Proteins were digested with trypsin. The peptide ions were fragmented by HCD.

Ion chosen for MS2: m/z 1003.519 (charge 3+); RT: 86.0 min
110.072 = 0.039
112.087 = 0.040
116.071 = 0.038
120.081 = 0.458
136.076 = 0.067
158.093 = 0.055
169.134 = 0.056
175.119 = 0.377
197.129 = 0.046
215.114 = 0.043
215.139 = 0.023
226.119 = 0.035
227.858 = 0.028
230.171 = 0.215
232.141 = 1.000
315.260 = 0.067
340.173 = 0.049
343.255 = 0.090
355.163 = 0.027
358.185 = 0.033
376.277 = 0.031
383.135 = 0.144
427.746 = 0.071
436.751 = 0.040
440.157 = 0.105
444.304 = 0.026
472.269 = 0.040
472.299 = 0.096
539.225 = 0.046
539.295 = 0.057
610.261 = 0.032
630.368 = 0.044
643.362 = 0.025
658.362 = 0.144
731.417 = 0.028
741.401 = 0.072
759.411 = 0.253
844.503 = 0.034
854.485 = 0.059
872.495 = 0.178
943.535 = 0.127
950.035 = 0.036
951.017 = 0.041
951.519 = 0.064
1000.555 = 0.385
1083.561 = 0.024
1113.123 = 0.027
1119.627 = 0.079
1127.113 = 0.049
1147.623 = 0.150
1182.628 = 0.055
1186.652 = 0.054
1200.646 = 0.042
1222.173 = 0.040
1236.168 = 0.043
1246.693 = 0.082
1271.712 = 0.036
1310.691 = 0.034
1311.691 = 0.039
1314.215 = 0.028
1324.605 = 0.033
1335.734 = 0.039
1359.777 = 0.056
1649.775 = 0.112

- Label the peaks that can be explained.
  232.141 -> y2; 120.081 -> imm. F; 1000.555 -> b8; 175.119 -> y1; 759.411 -> b5; 230.171 -> tag ion; 872.495 -> b6; 1147.623 -> b9; 658.362 -> b4; 383.135 -> y3; 943.535 -> b7; 1649.775 -> y15; 440.157 -> y4; 472.299 -> b2; 343.255 -> b1; 1246.693 -> b10; 1119.627 -> a9; 741.401 -> b5-H2O; 315.260 -> a1; 854.485 -> b6-H2O; 539.295 -> int(PVEGR); 1359.777 -> b11; 169.134 -> int(PV-CO); 158.093 -> y1-NH3; 197.129 -> int(PV); 539.225 -> y5; 630.368 -> a4; 215.114 -> y2-NH3; 112.087 -> imm. R-NH3; 226.119 -> int(PQ); 844.503 -> a6; 1324.605 -> y12; 610.261 -> y6; 731.417 -> a5; 355.163 -> int(PQE); 444.304 -> a2; 215.139 -> int(TL)

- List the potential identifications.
  (tmt)-IEGETLAGFVLPVEGRPQEFAVGC(triox)GR
Match probability: 0.90
Also possible: -

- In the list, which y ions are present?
  y1, y2, y3, y4, y5, y6, y12 and y15.

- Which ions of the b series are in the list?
  b1, b2, b4, b5, b6, b7, b8, b9, b10 and b11.